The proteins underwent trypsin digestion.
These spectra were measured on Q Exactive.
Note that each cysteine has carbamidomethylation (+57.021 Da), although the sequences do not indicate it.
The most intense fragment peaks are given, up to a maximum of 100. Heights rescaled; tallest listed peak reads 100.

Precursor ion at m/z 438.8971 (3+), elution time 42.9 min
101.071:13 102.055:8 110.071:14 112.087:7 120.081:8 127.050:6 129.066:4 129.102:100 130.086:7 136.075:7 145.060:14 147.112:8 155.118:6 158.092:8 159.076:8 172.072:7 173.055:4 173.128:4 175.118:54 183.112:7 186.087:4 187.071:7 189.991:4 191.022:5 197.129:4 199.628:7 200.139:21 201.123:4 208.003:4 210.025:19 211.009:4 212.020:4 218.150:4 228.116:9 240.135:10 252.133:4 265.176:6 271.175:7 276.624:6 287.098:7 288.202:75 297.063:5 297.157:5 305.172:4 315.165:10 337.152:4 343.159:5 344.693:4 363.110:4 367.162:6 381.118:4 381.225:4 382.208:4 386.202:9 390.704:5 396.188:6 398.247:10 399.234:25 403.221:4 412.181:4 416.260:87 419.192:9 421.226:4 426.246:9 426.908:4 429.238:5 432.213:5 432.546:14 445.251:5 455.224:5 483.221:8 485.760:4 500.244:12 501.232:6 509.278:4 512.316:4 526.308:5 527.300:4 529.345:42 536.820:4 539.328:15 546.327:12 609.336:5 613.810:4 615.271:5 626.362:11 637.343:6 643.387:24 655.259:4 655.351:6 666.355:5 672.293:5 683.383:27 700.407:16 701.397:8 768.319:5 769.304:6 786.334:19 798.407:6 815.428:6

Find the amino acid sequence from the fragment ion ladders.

For precursor m/z 438.8971 and charge 3+: neutral mass 1313.669 Da.

y ions, from the C-terminus, starting at water plus a proton (19.018):
y1 175.118: +156.100 = R
y2 288.202: +113.084 = L/I
y3 416.260: +128.058 = Q
y4 529.345: +113.085 = L/I
y5 643.387: +114.042 = N
y6 700.407: +57.020 = G
y7 815.428: +115.021 = tentatively D
Last y ion to whole peptide (MH+): 499.25 = a gap that this step does not resolve

b series read N-terminus first; origin at a proton (1.007):
b2 200.139: +199.132 = a gap that could be A + K
b3 315.165: +115.026 = D
b4 386.202: +71.037 = A
b5 500.244: +114.042 = N
b6 615.271: +115.027 = tentatively D
b7 672.293: +57.022 = G
b8 786.334: +114.041 = N

That gives <199.132>DAN<115.027>GNLQLR; these steps do not settle the rest. L is written for L/I.

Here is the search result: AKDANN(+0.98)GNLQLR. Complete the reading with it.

The gap of 199.132 is AK, calculated 199.132.
The gap of 115.027 is N(+0.98), calculated 115.027.
Total: 1313.669 Da calculated, 1313.669 Da from the precursor.

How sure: fairly confident, 95%
Ion assignments: 416.260 is y3, 288.202 is y2, 175.118 is y1, 529.345 is y4, 683.383 is y6-NH3, 399.234 is y3-NH3, 643.387 is y5, 200.139 is b2, 786.334 is b8, 700.407 is y6, 145.060 is internal N(+0.98)G-CO, 101.071 is imm(Q), 500.244 is b5, 626.362 is y5-NH3, 398.247 is y3-H2O, 315.165 is b3, 386.202 is b4, 483.221 is b5-NH3, 159.076 is internal DA-CO, 158.092 is y1-NH3, 271.175 is y2-NH3, 187.071 is internal DA, 172.072 is internal GN, 287.098 is internal NN(+0.98)G, 183.112 is b2-NH3, 112.087 is imm(R-NH3), 265.176 is y4²⁺, 769.304 is b8-NH3, 815.428 is y7, 798.407 is y7-NH3, 672.293 is b7, 297.157 is b3-H2O, 615.271 is b6, 768.319 is b8-H2O, 173.055 is internal N(+0.98)G, 613.810 is y11-NH3²⁺, 186.087 is internal AN, 512.316 is y4-NH3